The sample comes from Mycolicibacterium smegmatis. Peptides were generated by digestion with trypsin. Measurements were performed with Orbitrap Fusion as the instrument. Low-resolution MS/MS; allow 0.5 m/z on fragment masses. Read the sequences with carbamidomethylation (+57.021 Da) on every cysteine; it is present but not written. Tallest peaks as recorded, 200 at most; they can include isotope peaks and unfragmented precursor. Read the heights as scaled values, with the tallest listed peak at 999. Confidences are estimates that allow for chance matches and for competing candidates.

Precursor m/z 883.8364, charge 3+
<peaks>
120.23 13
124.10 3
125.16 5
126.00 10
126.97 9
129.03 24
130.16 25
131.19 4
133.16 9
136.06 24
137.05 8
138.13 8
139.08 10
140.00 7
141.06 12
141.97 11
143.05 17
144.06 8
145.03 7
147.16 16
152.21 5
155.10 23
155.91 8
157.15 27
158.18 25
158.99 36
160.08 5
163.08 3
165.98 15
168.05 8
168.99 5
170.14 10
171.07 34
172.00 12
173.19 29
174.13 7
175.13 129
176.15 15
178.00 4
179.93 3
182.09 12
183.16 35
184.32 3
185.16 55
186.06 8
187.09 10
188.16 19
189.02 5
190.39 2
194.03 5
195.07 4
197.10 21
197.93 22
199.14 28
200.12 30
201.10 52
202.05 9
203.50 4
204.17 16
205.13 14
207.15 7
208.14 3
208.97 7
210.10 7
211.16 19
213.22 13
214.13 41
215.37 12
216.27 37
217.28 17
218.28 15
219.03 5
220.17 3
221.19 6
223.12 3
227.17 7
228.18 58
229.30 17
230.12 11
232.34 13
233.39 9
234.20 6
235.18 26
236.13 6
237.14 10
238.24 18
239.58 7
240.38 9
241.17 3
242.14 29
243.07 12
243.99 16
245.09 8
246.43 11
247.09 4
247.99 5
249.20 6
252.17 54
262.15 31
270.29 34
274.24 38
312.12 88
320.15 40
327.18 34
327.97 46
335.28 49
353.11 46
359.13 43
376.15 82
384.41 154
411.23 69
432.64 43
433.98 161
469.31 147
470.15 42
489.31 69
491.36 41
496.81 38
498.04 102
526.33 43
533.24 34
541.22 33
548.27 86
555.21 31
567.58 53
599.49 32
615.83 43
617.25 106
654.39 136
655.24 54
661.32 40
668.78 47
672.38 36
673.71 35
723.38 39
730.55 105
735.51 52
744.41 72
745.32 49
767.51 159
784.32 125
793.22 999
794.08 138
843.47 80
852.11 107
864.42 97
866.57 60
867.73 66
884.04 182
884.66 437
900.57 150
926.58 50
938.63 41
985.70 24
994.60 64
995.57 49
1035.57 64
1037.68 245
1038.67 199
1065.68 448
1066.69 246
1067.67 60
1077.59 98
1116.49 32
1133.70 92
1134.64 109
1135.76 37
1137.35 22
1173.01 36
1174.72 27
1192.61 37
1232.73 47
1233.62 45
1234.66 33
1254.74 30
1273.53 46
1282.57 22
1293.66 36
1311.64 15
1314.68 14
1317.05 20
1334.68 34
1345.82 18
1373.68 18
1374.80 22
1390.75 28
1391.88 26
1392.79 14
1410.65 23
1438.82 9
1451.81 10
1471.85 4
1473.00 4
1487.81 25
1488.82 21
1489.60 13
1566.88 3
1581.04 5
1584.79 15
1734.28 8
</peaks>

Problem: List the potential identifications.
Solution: RGELVVIVAGAPPGTVGSTNLIHVHR, probability 99%

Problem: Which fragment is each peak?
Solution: y15^2 (793.22), b11 (1065.68), b11 iso1 (1066.69), a11 (1037.68), b8^2 (433.98), b7 (767.51), b7^2 (384.41), b9^2 (469.31), b6 (654.39), y1 (175.13), a12 (1134.64), y11^2 (617.25), b10^2 (498.04), y10 (1133.70), y2 (312.12), y4 (548.27), y14^2 (744.41), y3 (411.23), b10 (994.60), b8 (866.57), b6 iso1 (655.24), b10 iso1 (995.57), y11 (1232.73), y11 iso1 (1233.62), b20^2 (938.63), b2 (214.13), y5 (661.32), y13 (1390.75), y13 iso1 (1391.88), y14 (1487.81), b2-NH3 (197.10), y14 iso1 (1488.82)

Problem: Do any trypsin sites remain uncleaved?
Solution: Uncut after R1; total 1.

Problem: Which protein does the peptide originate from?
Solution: Pyruvate kinase (pyk, I7GAS3), residues 441 to 466.

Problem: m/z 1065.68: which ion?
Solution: mz=1065.68; ion=b11; description=the first 11 residues (RGELVVIVAGA), charge 1+